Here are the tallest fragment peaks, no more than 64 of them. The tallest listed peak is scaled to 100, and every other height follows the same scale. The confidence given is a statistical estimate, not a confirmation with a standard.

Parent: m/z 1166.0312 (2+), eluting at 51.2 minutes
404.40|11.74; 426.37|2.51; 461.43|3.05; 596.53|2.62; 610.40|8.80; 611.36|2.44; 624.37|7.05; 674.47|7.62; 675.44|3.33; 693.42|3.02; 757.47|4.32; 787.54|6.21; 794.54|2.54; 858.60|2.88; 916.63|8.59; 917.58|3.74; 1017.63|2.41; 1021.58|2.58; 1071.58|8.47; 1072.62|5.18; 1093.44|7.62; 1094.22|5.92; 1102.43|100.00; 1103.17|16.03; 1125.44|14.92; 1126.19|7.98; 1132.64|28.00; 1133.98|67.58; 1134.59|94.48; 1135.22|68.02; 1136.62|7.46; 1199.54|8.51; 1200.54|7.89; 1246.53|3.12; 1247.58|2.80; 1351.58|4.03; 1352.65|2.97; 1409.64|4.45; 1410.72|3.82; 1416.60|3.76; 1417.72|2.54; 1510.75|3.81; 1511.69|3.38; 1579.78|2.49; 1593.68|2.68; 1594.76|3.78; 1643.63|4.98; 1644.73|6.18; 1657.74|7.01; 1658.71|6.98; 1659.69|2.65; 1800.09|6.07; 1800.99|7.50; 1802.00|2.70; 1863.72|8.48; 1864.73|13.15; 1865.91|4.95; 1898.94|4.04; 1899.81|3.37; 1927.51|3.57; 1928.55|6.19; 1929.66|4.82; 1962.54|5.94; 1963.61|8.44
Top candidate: (itraq8)-VGYYETDNYTM(ox)PSPAM(ox)R
Certainty: 0.90
Modified residues: an iTRAQ 8-plex tag on the N-terminus, oxidation on M11 and oxidation on M16; Monoisotopic mass: 2330.0502 Da; Precursor error: -1.0 ppm; Bonds covered: 11 of 16; From protein: Fatty-acid amide hydrolase 1 (Faah, P97612); Observed mass: 2330.048 Da; Order not shown by the fragments: P12-R17
Annotation:
- b1, 404.40
- b2, 461.43
- a3, 596.53
- b3, 624.37
- y6, 674.47
- y6 13C, 675.44
- b4, 787.54
- b5, 916.63
- b5 13C, 917.58
- b6, 1017.63
- b7, 1132.64
- y10, 1199.54
- y10 13C, 1200.54
- b8, 1246.53
- b8 13C, 1247.58
- b9, 1409.64
- b9 13C, 1410.72
- b10, 1510.75
- b10 13C, 1511.69
- b11, 1657.74
- b11 13C, 1658.71

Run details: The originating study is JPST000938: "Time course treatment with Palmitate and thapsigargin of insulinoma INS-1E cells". Taxon: Rattus rattus. Experimental condition: material: INS-1E insulinoma cells; strain: INS-1E. Proteins were proteolysed with trypsin. MS2 spectra: CID, acquired on LTQ Orbitrap Velos. The fragment scans are low resolution (about ±0.5 m/z).